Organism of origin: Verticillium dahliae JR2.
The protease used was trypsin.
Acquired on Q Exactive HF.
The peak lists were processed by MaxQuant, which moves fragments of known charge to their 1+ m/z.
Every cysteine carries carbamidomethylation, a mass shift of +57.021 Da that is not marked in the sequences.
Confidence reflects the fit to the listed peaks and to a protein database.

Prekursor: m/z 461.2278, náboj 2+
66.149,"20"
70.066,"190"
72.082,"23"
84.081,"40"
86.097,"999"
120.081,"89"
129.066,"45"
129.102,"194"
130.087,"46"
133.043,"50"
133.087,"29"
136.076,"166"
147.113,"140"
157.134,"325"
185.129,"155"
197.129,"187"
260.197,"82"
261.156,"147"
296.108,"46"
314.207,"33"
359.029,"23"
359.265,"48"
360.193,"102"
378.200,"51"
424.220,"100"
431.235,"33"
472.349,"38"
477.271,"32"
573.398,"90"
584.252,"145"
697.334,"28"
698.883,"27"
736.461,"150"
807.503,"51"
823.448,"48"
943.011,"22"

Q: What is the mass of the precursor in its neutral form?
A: Result 920.441 Da; calc: (m/z − 1.00728) × 2.

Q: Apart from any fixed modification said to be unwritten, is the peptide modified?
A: Yes. Mods: cyclisation to pyroglutamate on the N-terminus.

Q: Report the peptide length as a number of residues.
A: 7 residues.

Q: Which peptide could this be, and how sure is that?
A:
- [-17.0265]-QILCYNK, 99%

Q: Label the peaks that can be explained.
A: 147.11 -> y1 | 261.16 -> y2 | 424.22 -> y3 | 584.25 -> y4 | 697.33 -> y5 | 129.10 -> y1-H2O | 130.09 -> y1-NH3 | 197.13 -> a2 | 84.08 -> imm. K-NH3 | 86.10 -> imm. L/I | 133.04 -> imm. C(cam) | 136.08 -> imm. Y